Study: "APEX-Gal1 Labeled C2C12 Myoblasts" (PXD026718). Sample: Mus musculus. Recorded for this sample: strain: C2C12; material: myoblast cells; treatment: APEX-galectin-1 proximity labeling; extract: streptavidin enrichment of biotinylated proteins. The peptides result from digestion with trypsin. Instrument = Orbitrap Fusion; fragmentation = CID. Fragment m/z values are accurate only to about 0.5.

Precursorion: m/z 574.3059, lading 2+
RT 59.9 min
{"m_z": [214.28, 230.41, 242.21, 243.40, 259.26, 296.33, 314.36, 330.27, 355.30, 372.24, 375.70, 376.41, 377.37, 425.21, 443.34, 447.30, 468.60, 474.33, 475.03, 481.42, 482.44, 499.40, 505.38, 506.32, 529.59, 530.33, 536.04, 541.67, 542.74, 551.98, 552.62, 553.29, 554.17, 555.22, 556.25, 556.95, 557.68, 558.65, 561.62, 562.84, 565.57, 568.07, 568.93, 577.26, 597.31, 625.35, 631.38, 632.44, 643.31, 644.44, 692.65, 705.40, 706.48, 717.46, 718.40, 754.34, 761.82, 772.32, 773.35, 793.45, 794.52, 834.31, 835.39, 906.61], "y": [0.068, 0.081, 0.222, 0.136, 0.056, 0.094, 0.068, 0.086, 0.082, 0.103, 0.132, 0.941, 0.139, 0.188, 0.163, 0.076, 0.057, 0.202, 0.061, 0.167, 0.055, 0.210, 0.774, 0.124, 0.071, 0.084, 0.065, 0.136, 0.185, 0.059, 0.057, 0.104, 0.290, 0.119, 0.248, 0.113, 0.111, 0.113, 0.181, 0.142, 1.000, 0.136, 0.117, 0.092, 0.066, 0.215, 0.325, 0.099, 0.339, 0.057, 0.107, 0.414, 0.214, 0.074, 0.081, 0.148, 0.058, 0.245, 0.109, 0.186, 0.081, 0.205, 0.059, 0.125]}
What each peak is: {"y1": 376.41, "y2": 505.38, "y4": 705.40, "y6 2+": 474.33, "b3": 314.36, "b4": 443.34, "b6": 643.31, "b7": 772.32, "b4-H2O": 425.21, "b5-H2O": 554.17, "b6-H2O": 625.35, "b7-H2O": 754.34, "parent-H2O 2+": 565.57, "y1 iso1": 377.37, "y2 iso1": 506.32, "b5-H2O iso1": 555.22, "b6 iso1": 644.44, "y4 iso1": 706.48, "b7 iso1": 773.35}
Best candidate: EALEEAEK[TMT6plex] (98%)
Molecular formula: C46[13C]4H83N10[15N]O19
Matched intensity: 53%
Backbone bonds with an ion: 5 of 7
Organism: Mus musculus
Residues whose order the peaks leave open: E1-A2, E5-A6